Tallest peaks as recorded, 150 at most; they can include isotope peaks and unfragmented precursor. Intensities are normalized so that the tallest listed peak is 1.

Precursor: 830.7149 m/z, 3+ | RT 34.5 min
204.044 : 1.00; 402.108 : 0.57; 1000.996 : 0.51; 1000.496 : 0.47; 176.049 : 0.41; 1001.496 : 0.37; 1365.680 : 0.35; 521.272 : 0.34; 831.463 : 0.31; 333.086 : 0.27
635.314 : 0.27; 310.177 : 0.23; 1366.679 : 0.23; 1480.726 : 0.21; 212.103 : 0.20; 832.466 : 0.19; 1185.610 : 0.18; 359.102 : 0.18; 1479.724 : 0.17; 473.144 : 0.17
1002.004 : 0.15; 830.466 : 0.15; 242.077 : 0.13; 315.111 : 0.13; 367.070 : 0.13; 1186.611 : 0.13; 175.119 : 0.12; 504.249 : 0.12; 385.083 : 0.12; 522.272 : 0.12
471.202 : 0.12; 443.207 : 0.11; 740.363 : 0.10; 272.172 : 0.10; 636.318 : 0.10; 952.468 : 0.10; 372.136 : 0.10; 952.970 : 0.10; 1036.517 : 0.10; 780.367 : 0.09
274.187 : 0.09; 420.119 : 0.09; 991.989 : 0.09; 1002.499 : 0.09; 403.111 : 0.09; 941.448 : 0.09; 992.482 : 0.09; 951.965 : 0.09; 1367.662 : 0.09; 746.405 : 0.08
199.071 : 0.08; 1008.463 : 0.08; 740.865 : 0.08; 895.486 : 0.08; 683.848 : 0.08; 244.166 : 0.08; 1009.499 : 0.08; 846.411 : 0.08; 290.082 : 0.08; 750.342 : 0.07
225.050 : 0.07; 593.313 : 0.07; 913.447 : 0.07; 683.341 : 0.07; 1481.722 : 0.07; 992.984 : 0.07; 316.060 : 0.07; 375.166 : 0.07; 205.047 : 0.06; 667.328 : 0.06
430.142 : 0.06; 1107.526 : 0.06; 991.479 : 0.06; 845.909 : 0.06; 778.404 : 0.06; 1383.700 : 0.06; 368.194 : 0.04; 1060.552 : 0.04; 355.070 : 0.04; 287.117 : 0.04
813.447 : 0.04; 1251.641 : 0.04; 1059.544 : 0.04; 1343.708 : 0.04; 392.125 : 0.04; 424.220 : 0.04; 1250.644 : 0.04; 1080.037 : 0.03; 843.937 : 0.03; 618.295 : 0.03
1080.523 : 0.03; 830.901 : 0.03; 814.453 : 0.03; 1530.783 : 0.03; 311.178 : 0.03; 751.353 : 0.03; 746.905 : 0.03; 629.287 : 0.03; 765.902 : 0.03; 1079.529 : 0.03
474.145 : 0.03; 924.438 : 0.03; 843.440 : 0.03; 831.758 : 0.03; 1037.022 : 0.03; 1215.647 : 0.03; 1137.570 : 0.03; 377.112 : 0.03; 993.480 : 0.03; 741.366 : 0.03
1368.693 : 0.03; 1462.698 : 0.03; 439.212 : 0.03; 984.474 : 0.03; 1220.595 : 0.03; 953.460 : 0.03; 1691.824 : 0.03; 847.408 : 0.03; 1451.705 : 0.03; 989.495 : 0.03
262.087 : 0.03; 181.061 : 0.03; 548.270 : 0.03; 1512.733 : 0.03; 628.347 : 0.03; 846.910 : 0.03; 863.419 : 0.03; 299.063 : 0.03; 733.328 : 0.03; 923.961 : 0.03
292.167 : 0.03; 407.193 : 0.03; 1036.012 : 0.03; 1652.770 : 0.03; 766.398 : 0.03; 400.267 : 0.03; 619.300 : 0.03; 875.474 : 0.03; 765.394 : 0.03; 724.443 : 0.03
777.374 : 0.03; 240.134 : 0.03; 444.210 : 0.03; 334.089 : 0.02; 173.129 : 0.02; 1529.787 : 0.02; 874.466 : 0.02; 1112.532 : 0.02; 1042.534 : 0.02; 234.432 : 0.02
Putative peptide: [Carbamyl]-C[Carbamidomethyl]ESAPGC[Carbamidomethyl]GVWQRPVIDNPNYK [very strong, 99%]
PTMs: carbamylation on the N-terminus, carbamidomethylation on C1 and carbamidomethylation on C7
Calculated mass: 2489.1216 Da
Matched intensity: 52%
Source protein: Calnexin (CANX, P27824)
Position in protein: 360-380
Identified fragments: b1 204.044, b3-H2O 402.108, y17++ isotope 1000.996, y17++ 1000.496, a1 176.049, y17++ 2nd isotope 1001.496, y4 521.272, b2 333.086, y5 635.314, y2 310.177, internal NP 212.103, b4-H2O 473.144, y17++ 3rd isotope 1002.004, internal PGC[Carbamidomethyl] 315.111, y4-NH3 504.249, y4 isotope 522.272, internal PGC[Carbamidomethyl]GV 471.202, y5 isotope 636.318, y16++ isotope 952.468, internal PGC[Carbamidomethyl]G 372.136, y16++ 2nd isotope 952.970, b3 420.119, y17-NH3++ 991.989, b3-H2O isotope 403.111, y17-NH3++ isotope 992.482, y16++ 951.965, y6 750.342, y17-NH3++ 2nd isotope 992.984, internal PNY 375.166, b1 isotope 205.047, y9 isotope 1060.552, y9 1059.544, y11 1343.708, a3 392.125, y3 424.220, y19++ isotope 1080.037, y14++ isotope 843.937, y12 isotope 1530.783, y2 isotope 311.178, y12++ isotope 765.902, y19++ 1079.529, b4-H2O isotope 474.145, y14++ 843.440, y10 1215.647, y17-NH3++ 3rd isotope 993.480, y7 863.419, y2-H2O 292.167, y3-NH3 407.193, y18++ 1036.012, y12++ 2nd isotope 766.398, y12++ 765.394, b2 isotope 334.089, y12 1529.787

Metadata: Sampled organism(s): Homo sapiens. Protease for the digest: trypsin. Tandem mass spectra were obtained by HCD.